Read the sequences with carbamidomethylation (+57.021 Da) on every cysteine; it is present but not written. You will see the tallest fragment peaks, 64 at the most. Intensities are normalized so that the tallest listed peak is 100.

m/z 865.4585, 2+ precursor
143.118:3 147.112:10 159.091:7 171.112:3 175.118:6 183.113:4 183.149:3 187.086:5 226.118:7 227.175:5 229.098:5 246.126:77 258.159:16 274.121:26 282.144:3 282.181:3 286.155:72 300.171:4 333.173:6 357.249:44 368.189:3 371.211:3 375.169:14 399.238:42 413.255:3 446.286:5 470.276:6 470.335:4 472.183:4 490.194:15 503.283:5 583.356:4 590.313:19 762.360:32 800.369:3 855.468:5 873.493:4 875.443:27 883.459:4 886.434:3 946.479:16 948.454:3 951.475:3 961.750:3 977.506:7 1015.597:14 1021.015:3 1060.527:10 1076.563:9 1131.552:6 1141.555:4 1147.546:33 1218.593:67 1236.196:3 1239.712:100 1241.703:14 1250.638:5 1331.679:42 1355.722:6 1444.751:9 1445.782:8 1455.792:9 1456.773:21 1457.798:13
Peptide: VWLLASNALGDSGLADK
Chance of being right: 99%
Modified residues: none
Elemental formula: C77H124N20O25
Calculated mass: 1728.9046 Da
Error: -1.3 ppm
Intensity explained: 48%
Bond coverage: 12 of 16
Protein: Nephrin (NPHS1, O60500)
Residues: 1011-1027
Species: Homo sapiens
Observed mass: 1728.902 Da
Peak labels:
143.118 int LG-CO
147.112 y1
159.091 Imm-W
171.112 int LG
227.175 int LL
258.159 a2
286.155 b2
300.171 int WL
333.173 y3
399.238 b3
413.255 int WLL
503.283 y5
583.356 b5
590.313 y6
762.360 y8
855.468 b8
875.443 y9
946.479 y10
1060.527 y11
1147.546 y12
1218.593 y13
1331.679 y14
1444.751 y15

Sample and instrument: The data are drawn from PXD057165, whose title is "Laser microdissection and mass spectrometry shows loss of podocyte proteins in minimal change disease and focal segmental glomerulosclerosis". The sample was sourced from Homo sapiens. Sample conditions: material: kidney glomeruli (laser-microdissected, FFPE biopsy); clinical group: control (time zero kidney transplant). Proteins were digested with trypsin. The measurements were made on Q Exactive.